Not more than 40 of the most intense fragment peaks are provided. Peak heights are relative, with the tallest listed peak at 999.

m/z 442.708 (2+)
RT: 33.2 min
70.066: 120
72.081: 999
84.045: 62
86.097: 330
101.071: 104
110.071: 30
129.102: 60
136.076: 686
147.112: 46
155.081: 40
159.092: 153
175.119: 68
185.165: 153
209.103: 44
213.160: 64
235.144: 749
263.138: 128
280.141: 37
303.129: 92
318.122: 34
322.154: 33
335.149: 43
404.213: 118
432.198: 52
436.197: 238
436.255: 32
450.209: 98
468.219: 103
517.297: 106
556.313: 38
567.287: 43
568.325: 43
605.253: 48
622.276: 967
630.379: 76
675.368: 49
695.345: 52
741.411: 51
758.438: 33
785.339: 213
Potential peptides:
  VYWTC(+57.02)R, probability 0.99
PTMs: carbamidomethylation on C5
Formula: C40H57N11O10S
Measured neutral mass: 883.401 Da
Peak labels: [(72.081, "imm. V"), (622.276, "y4"), (235.144, "a2"), (136.076, "imm. Y"), (436.197, "y3"), (785.339, "y5"), (159.092, "imm. W"), (263.138, "b2"), (303.129, "y4-NH3++"), (175.119, "y1"), (605.253, "y4-NH3"), (335.149, "y2"), (318.122, "y2-NH3")]

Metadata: This one is from Homo sapiens. Recorded for this sample: strain: U2OS; treatment: hydroxyurea; time: 24 h; extract: His10-SUMO-2 conjugate purification (denaturing). Enzymatic digestion was performed using trypsin. The technique used to fragment the peptides was HCD.